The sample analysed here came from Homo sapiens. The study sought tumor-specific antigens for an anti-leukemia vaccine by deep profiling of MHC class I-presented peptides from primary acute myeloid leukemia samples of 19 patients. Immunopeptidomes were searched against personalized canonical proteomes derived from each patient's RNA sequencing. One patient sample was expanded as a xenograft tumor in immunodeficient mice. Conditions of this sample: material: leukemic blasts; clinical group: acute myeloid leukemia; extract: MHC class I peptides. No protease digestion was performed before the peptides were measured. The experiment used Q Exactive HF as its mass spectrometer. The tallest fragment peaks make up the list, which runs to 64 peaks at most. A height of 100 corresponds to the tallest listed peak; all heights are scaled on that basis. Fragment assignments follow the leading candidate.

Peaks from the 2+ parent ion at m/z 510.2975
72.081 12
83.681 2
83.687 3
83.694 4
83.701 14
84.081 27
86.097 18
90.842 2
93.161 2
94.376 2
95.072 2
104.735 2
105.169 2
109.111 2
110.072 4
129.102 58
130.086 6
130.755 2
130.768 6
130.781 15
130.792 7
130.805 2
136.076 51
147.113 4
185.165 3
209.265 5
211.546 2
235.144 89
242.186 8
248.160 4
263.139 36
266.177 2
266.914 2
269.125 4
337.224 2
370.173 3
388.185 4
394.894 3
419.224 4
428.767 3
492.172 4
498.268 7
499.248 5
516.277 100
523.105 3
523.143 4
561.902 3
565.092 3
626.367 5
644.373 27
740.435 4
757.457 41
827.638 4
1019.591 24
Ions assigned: {"147.11": "y1+", "248.16": "y2+", "419.22": "y4+", "516.28": "y5+", "644.37": "y6+", "757.46": "y7+", "428.77": "y8++", "263.14": "b2+", "129.10": "y1-H2O+", "130.09": "y1-NH3+", "498.27": "y5-H2O+", "499.25": "y5-NH3+", "626.37": "y6-H2O+", "740.44": "y7-NH3+", "235.14": "a2+", "1019.59": "precursor+", "242.19": "int. IK", "269.13": "int. PGN", "370.17": "int. PGNT", "72.08": "imm V", "84.08": "imm K-NH3", "86.10": "imm L/I", "136.08": "imm Y"}
Best hit: YVIKPGNTK (confidence 99%)
Elemental formula: C47H78N12O13
Calculated monoisotopic mass: 1018.5811 Da
Observed mass: 1018.580 Da
Residues the ladder does not order: G6-N7